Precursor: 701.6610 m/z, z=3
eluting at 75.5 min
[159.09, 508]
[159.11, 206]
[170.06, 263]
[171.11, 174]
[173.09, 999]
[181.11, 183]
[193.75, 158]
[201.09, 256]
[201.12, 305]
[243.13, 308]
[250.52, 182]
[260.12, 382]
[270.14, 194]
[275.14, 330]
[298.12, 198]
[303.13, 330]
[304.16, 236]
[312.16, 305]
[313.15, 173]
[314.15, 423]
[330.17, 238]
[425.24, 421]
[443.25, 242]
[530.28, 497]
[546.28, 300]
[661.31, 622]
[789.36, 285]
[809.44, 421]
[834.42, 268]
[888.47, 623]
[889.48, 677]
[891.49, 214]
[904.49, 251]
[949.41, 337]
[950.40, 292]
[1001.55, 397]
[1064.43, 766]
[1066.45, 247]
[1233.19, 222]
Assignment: GQQLVEAAEIDC(cam)QDLEER, fairly confident
Chemical formula: C85H139N25O35S | Monoisotopic mass: 2101.9586 Da | Precursor error: +1.2 ppm | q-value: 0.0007 | Protein: Spectrin beta chain, erythrocytic (SPTB, P11277) | Protein positions: 1541-1558 | Precursor neutral mass: 2101.961 Da
Assigned peaks: 304.16 -> y2, 546.28 -> y4, 661.31 -> y5, 789.36 -> y6, 949.41 -> y7, 1064.43 -> y8, 314.15 -> b3

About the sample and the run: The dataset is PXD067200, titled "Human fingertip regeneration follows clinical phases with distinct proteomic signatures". The sample material stems from Homo sapiens. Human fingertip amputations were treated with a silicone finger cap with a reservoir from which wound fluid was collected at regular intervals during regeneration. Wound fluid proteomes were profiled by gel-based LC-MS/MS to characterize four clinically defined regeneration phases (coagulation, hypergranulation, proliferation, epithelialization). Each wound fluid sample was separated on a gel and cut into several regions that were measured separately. Recorded for this sample: material: wound fluid; clinical group: fingertip amputation wound; treatment: silicone finger cap. Peptides were produced with trypsin as the protease. Note that the instrument was Q Exactive HF.